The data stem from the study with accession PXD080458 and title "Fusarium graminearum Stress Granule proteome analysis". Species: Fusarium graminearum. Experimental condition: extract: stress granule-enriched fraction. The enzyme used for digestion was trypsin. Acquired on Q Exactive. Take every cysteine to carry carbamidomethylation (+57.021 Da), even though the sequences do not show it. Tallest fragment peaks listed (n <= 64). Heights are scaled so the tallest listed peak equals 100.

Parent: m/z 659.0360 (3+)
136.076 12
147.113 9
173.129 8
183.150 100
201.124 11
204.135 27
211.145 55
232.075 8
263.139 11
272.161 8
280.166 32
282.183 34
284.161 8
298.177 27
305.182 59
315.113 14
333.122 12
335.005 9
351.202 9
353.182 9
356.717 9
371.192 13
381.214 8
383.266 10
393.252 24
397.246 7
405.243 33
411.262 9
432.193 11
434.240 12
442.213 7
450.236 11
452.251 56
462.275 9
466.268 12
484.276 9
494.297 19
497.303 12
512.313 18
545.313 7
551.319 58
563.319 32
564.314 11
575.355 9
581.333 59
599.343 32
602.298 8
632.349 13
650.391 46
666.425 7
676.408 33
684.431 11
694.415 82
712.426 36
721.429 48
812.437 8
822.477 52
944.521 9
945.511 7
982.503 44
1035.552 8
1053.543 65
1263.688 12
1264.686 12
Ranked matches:
1. PLSITSIPIACTAVVFTGK | very high, 99%
Modifications: only the fixed ones
Monoisotopic mass: 1974.0860 Da
Mass error: +0.1 ppm
Bonds covered: 16 of 18
Source protein: Ribosomal RNA-processing protein 43 (FUG_LOCUS548, A0A2H3G8K3)
Location: 238-256
Taxon: Gibberella zeae
Order not fixed by the main ion series: P1-L2, P8-I9
What each peak is:
147.113,y1
173.129,int. LS-CO
183.150,a2
201.124,int. LS
204.135,y2
211.145,b2
232.075,int. AC
272.161,int. TAV
280.166,b3-H2O
282.183,int. PIA
298.177,b3
305.182,y3
315.113,int. ACT-H2O
333.122,int. ACT
383.266,a4
393.252,b4-H2O
411.262,b4
432.193,int. CTAV
434.240,y4-H2O
442.213,int. PIAC
452.251,y4
494.297,b5-H2O
512.313,b5
551.319,y5
581.333,b6-H2O
599.343,b6
632.349,y12^2
650.391,y6
684.431,a7
694.415,b7-H2O
712.426,b7
721.429,y7
822.477,y8
982.503,y9
1053.543,y10
1263.688,y12
1264.686,y12 isotope